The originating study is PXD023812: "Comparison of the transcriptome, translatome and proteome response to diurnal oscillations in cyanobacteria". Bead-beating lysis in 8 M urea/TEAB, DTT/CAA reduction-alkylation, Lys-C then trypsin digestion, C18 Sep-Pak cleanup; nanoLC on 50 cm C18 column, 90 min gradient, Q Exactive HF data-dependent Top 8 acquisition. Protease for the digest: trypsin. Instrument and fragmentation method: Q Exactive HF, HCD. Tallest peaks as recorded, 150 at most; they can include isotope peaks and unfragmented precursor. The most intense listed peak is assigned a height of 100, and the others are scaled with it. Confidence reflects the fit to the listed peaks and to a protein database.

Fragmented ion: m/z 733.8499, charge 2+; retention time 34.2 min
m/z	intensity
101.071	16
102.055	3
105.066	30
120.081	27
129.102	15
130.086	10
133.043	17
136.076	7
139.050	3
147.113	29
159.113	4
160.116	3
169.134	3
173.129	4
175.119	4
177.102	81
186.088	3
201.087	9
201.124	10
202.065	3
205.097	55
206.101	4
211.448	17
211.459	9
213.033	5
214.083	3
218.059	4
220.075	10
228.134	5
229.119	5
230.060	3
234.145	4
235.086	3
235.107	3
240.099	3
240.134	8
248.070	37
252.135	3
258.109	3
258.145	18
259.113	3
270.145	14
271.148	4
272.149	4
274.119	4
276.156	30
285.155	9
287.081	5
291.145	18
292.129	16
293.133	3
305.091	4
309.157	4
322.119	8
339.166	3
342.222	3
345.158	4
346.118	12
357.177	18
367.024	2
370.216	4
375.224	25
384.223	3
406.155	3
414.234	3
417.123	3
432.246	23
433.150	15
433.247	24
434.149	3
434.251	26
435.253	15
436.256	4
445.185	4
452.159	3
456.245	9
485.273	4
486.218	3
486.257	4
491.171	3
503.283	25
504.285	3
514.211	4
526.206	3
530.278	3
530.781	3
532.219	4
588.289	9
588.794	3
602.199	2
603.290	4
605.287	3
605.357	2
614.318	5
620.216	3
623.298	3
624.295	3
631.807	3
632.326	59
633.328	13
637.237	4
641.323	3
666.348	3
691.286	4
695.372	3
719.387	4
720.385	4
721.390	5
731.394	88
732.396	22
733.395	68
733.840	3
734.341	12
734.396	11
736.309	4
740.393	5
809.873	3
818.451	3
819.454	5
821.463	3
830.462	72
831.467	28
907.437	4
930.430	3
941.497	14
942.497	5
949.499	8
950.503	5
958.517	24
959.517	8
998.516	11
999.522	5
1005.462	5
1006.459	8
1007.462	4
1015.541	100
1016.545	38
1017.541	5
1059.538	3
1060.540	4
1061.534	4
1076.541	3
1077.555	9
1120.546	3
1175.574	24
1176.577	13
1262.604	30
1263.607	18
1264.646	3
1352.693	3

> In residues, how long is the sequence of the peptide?
Length: 13 residues.

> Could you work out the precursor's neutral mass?
It is 1465.685 Da, since (m/z − 1.00728) × 2 gives that value.

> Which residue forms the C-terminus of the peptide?
K = lysine.

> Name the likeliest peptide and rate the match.
GFSC[Carbamidomethyl]GQVVEQVEK (confidence 0.99)

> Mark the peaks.
ion	m/z
imm Q	101.071
imm E	102.055
imm F	120.081
y1-H2O	129.102
y1-NH3	130.086
imm C(cam)	133.043
y1	147.113
a2	177.102
int(GQ)	186.088
int(VE-CO)	201.124
b2	205.097
b2 isotope	206.101
int(C[Carbamidomethyl]G)	218.059
int(SC[Carbamidomethyl]-CO)	220.075
int(QV)	228.134
int(VE)	229.119
int(SC[Carbamidomethyl]-H2O)	230.060
int(FS)	235.107
int(EQ-H2O)	240.099
int(SC[Carbamidomethyl])	248.070
int(EQ)	258.109
y2-H2O	258.145
b3-H2O	274.119
y2	276.156
int(GQV)	285.155
int(SC[Carbamidomethyl]G-H2O)	287.081
b3	292.129
b3 isotope	293.133
int(SC[Carbamidomethyl]G)	305.091
int(VEQ-H2O)	339.166
int(C[Carbamidomethyl]GQ)	346.118
int(VEQ)	357.177
y3	375.224
int(GQVV)	384.223
int(SC[Carbamidomethyl]GQ)	433.150
int(SC[Carbamidomethyl]GQ) isotope	434.149
int(C[Carbamidomethyl]GQV)	445.185
b4	452.159
int(QVVE)	456.245
y4-H2O	485.273
int(EQVE)	486.218
y4-NH3	486.257
b5-H2O	491.171
y4	503.283
y4 isotope	504.285
y10 2+	588.289
y10 2+ isotope	588.794
y5-H2O	614.318
b6-NH3	620.216
y11-NH3 2+	623.298
y11 2+	631.807
y5	632.326
y5 isotope	633.328
b6	637.237
y6	731.394
y6 isotope	732.396
b7	736.309
y7	830.462
y7 isotope	831.467
y8-NH3	941.497
y8-NH3 isotope	942.497
y8	958.517
y8 isotope	959.517
y9-NH3	998.516
y9-NH3 isotope	999.522
y9	1015.541
y9 isotope	1016.545
y9 2nd isotope	1017.541
y10	1175.574
y10 isotope	1176.577
y11	1262.604
y11 isotope	1263.607

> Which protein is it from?
Regulatory components of sensory transduction system (sll1624, P73724), residues 41 to 53.

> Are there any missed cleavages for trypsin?
No missed sites.

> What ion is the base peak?
Peak at m/z 1015.541, assigned y9: the last 9 residues (GQVVEQVEK), charge 1+.

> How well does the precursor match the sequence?
The calculated value is m/z 733.8508, and the resulting error is -1.3 ppm.